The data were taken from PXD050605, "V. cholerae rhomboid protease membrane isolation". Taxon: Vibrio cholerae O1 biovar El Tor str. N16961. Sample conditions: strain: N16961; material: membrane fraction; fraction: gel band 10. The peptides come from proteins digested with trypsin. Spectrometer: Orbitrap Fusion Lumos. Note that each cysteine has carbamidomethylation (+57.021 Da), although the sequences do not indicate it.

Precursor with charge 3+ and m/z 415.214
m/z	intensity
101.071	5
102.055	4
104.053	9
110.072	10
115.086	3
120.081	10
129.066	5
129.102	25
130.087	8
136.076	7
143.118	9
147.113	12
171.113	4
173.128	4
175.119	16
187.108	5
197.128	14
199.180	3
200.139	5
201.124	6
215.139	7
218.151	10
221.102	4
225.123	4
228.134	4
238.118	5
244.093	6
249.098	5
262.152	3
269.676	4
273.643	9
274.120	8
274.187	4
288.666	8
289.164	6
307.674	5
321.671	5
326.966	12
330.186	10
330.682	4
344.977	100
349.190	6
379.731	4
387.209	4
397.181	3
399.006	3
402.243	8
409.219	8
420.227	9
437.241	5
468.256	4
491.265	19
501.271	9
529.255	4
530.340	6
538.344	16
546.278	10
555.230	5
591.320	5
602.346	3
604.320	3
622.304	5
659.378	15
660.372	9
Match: EHKNLMAAMAK
Probability correct: 0.99
PTMs: none
Explained intensity: 27%
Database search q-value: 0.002
Protein match: Sec translocon accessory complex subunit YajC (VC_0742, Q9KTY8)
Protein positions: 47-57
Observed mass: 1242.620 Da
What each peak is:
147.11  y1+ +K
218.15  y2+ +A
349.19  y3+ +M
420.23  y4+ +A
491.27  y5+ +A
622.30  y6+ +M
129.10  y1-H2O+
130.09  y1-NH3+
200.14  y2-H2O+
201.12  y2-NH3+
249.10  b2-H2O+
604.32  b5-H2O+
102.06  a1+
274.12  internal-MAA
387.21  internal-LMAA
104.05  imm. M
110.07  imm. H